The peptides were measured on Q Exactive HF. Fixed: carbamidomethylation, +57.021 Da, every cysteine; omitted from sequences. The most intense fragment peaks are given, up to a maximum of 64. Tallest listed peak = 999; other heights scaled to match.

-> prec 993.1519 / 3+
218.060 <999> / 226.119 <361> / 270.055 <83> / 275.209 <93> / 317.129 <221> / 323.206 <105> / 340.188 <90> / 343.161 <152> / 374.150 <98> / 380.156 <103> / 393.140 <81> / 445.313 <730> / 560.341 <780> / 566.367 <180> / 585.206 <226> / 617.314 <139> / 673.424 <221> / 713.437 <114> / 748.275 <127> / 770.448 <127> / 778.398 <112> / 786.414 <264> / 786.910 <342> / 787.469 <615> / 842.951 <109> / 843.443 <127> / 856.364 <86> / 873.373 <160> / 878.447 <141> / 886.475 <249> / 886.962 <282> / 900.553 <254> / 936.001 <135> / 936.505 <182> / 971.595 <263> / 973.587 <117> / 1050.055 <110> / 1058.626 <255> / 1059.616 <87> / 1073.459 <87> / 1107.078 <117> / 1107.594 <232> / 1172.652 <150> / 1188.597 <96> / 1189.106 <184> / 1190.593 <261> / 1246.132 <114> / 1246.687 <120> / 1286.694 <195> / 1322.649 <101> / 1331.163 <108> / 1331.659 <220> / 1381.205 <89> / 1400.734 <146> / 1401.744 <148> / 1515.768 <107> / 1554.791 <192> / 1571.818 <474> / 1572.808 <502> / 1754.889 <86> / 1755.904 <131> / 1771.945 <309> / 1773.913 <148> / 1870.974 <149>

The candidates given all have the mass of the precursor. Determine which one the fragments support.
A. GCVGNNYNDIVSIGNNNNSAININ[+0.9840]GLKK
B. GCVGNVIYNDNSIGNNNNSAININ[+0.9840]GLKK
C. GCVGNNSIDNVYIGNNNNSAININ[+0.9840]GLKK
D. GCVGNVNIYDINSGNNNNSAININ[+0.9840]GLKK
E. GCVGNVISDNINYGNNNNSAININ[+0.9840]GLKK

A; GCVGNNYNDIVSIGNNNNSAININ[+0.9840]GLKK. Counting the matched b and y ions gives 25 for A, 20 for B, 19 for C, 18 for D and 17 for E.

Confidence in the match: 0.99
Assignments: 218.06 [b2], 560.34 [y5], 445.31 [y4], 787.47 [y7], 1572.81 [y15 13C], 1571.82 [y15], 786.91 [y15++ 13C], 1771.95 [y17], 886.96 [y17++ 13C], 786.41 [y15++], 971.60 [y9], 1058.63 [y10], 900.55 [y8], 886.48 [y17++], 1107.59 [y21++ 13C], 585.21 [b6-NH3], 317.13 [b3], 673.42 [y6], 1331.66 [y25++ 13C], 1286.69 [y12], 1554.79 [y15-NH3], 1189.11 [y22++ 13C], 936.51 [y18++ 13C], 343.16 [int. NDI], 1172.65 [y11], 1870.97 [y18], 1401.74 [y13 13C], 1400.73 [y13], 936.00 [y18++], 1755.90 [y17-NH3 13C], 748.28 [b7-NH3], 843.44 [y16++ 13C], 770.45 [y7-NH3], 1107.08 [y21++], 1050.06 [y20++], 842.95 [y16++], 1331.16 [y25++], 1322.65 [y25-NH3++], 374.15 [b4], 1188.60 [y22++], 275.21 [y2], 1059.62 [y10 13C], 1754.89 [y17-NH3], 393.14 [int. YND]